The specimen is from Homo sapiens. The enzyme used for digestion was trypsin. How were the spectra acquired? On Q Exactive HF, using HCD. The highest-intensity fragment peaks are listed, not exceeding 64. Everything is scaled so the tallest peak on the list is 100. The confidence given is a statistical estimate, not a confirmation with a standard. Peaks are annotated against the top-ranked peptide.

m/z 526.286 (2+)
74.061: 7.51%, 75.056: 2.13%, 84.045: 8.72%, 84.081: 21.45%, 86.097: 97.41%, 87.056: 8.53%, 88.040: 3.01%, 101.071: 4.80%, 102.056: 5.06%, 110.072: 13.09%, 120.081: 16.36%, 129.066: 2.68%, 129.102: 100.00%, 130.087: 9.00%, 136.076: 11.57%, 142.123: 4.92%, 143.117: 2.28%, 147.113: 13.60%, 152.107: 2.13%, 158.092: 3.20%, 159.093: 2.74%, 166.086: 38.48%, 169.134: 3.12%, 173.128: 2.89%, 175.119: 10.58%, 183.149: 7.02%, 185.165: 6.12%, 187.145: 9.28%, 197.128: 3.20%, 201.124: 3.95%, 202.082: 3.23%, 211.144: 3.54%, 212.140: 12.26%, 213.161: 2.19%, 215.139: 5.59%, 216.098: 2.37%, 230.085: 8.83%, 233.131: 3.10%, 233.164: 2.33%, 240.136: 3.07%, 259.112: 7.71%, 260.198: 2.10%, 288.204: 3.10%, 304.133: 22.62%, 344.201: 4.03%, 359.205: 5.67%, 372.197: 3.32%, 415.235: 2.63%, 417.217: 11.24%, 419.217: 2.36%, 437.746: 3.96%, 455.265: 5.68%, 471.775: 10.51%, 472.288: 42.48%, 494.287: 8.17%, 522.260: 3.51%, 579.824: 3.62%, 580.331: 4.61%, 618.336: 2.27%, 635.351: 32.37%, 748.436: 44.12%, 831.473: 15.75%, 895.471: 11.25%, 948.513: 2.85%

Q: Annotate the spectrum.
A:
ion	m/z
y2 +RI	288.204
y4 +PS	472.288
y5 +Y	635.351
y6 +L	748.436
y7 +M(+15.99)	895.471
b2 +(+57.02)-VM(+15.99)	304.133
b3 +L	417.217
y4-NH3	455.265
y7-CH4SO	831.473
b2-CH4SO	240.136
a1	129.102
prec-CH4SO++	494.287
imm L/I	86.097
imm Y	136.076

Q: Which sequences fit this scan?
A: (+57.02)-VM(+15.99)LYPSRI [0.90]

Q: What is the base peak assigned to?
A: The ion a1 accounts for m/z 129.102: the first residue (V), charge 1+, minus CO.